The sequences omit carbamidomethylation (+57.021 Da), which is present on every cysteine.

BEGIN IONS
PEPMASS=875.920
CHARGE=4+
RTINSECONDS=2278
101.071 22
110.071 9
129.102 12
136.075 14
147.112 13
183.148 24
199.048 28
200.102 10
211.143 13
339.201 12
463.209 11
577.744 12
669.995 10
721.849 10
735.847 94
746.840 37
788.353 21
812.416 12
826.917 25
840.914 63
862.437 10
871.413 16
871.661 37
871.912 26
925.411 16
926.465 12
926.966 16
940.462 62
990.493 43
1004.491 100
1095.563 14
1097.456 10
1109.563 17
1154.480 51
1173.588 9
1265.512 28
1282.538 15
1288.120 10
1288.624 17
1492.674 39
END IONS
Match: RRQTNNQNWGSQPIAQQPLQGGDHSGNYGYK selected as M+1
Confidence: 90%
Other contenders: nothing close
Modified residues: none
Explained intensity: 83%
Source protein: Heterogeneous nuclear ribonucleoprotein Q (SYNCRIP, O60506)
Protein positions: 577-607
Species: Homo sapiens
Observed mass: 3499.651 Da (M+1 peak)
Residues the ladder does not order: R1-Q12, P13-I14, A15-Q16, P18-L19, G22-D23, S25-Y30
Labelled peaks:
Imm-Q: 101.071
Imm-H: 110.071
y1-H2O: 129.102
Imm-Y: 136.075
y1: 147.112
int(PI-CO): 183.148
int(AQ): 200.102
int(PI): 211.143
int(QPI): 339.201
y8^2: 463.209
y11^2: 577.744
b17^3: 669.995
b12^2: 735.847
y14^2: 746.840
y7: 788.353
b14^2: 840.914
parent-NH3^4: 871.413
parent-NH3^4+i: 871.661
parent-NH3^4+2i: 871.912
y8: 925.411
b16^2: 940.462
b17^2: 1004.491
y10: 1097.456
b19^2: 1109.563
y11: 1154.480
b20^2: 1173.588
y12-NH3: 1265.512
y12: 1282.538
b23^2: 1288.120
b23^2+i: 1288.624
y14: 1492.674

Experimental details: The sample under study is from Homo sapiens. Sample conditions: strain: HEK293; material: cells; method: SILAC labelling; fraction: 09. Proteins were cut into peptides with trypsin. Frag. method: HCD.